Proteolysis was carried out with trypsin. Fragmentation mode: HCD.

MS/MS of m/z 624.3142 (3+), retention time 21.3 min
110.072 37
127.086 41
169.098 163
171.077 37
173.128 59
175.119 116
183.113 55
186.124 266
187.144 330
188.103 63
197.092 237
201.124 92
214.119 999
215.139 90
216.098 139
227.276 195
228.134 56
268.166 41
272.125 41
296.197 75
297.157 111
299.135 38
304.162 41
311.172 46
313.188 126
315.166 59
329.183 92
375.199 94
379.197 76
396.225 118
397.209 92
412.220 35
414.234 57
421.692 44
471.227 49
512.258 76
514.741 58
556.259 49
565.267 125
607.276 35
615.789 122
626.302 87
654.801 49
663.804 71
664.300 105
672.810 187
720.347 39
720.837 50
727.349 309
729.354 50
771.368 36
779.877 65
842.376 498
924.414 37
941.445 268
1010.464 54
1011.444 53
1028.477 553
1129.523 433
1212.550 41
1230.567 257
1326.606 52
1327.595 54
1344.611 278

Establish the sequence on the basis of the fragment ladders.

For the precursor at m/z 624.3142 in charge state 3+, the neutral mass is 1869.921 Da.

Start at 19.018 (water plus a proton) and follow the y series from the C-terminus:
y1 175.119: +156.101 = R
y2 304.162: +129.043 = E
y3 375.199: +71.037 = A
y4 512.258: +137.059 = H
y5 626.302: +114.044 = N
y6 727.349: +101.047 = T
y7 842.376: +115.027 = D
y8 941.445: +99.069 = V
y9 1028.477: +87.032 = S
y10 1129.523: +101.046 = T
y11 1230.567: +101.044 = T
y12 1344.611: +114.044 = N
Difference between MH+ and the last y ion: 526.32 = a gap that this step does not resolve

The b ladder begins at 1.007 (a proton) and is read from the N-terminus:
b2 214.119: +213.112 = tentatively G + R, or N + V, order unknown
b3 313.188: +99.069 = V
b4 414.234: +101.046 = T

Given the precursor mass, the b ion at 414.234 and the y ion at 1344.611 break bonds that are 113.09 apart: L/I

Result: {213.112}VTLNTTSVDTNHAER, incomplete where a mass is shown. Leu and Ile weigh the same, so both are written L.

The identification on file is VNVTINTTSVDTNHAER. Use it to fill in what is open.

Gap 213.112 -> VN (213.111)
Its calculated mass is 1869.918 Da, and the precursor gives 1869.921.

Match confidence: 0.99
Assignments:
* 110.072 = Imm-H
* 173.128 = int VT-CO
* 175.119 = y(1)+
* 183.113 = int VT-H2O
* 186.124 = a(2)+
* 187.144 = int TI-CO
* 188.103 = y(3)++
* 197.092 = b(2)-NH3+
* 201.124 = int VT
* 214.119 = b(2)+
* 215.139 = int TI
* 216.098 = int NT
* 228.134 = int IN
* 297.157 = int NVT-H2O
* 304.162 = y(2)+
* 311.172 = int TIN-H2O
* 313.188 = b(3)+
* 315.166 = int NVT
* 329.183 = int TIN
* 375.199 = y(3)+
* 396.225 = b(4)-H2O+
* 397.209 = b(4)-NH3+
* 414.234 = b(4)+
* 421.692 = y(7)++
* 471.227 = y(8)++
* 512.258 = y(4)+
* 514.741 = y(9)++
* 556.259 = y(10)-H2O++
* 565.267 = y(10)++
* 607.276 = y(11)-NH3++
* 615.789 = y(11)++
* 626.302 = y(5)+
* 663.804 = y(12)-H2O++
* 664.300 = y(12)-NH3++
* 672.810 = y(12)++
* 720.347 = y(13)-H2O++
* 720.837 = y(13)-NH3++
* 727.349 = y(6)+
* 729.354 = y(13)++
* 771.368 = y(14)-NH3++
* 779.877 = y(14)++
* 842.376 = y(7)+
* 924.414 = y(8)-NH3+
* 941.445 = y(8)+
* 1010.464 = y(9)-H2O+
* 1011.444 = y(9)-NH3+
* 1028.477 = y(9)+
* 1129.523 = y(10)+
* 1230.567 = y(11)+
* 1326.606 = y(12)-H2O+
* 1327.595 = y(12)-NH3+
* 1344.611 = y(12)+